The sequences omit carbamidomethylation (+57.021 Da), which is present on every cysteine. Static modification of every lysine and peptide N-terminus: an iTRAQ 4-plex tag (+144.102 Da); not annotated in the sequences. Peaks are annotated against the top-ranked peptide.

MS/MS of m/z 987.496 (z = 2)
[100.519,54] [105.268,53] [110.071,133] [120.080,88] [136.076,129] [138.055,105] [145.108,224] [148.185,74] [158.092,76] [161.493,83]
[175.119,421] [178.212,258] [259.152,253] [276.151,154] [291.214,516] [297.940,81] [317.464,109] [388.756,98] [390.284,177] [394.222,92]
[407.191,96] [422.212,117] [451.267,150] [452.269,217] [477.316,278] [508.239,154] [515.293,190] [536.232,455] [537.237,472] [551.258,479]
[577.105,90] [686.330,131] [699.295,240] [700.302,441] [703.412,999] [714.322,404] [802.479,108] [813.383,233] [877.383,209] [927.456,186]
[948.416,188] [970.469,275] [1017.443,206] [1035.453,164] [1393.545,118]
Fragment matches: [(291.214, "y1"), (390.284, "y2"), (477.316, "y3"), (703.412, "y5"), (802.479, "y6"), (259.152, "b1"), (422.212, "b2"), (551.258, "b3"), (714.322, "b4"), (877.383, "b5"), (948.416, "b6"), (1035.453, "b7"), (1017.443, "b7-H2O"), (394.222, "a2"), (686.330, "a4"), (110.071, "imm H"), (136.076, "imm Y"), (145.108, "tag ion")]
Assignment: NYEYYASHVPESVK
P(correct): 99%
Chemical formula: C85[13C]6H132N20[15N]2O27
Monoisotopic mass: 1972.9774 Da
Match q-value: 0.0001
Taxon: Mus musculus

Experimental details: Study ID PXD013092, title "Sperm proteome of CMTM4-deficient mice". Organism of origin: Mus musculus. Protein digestion was performed with trypsin. Source instrument: Q Exactive.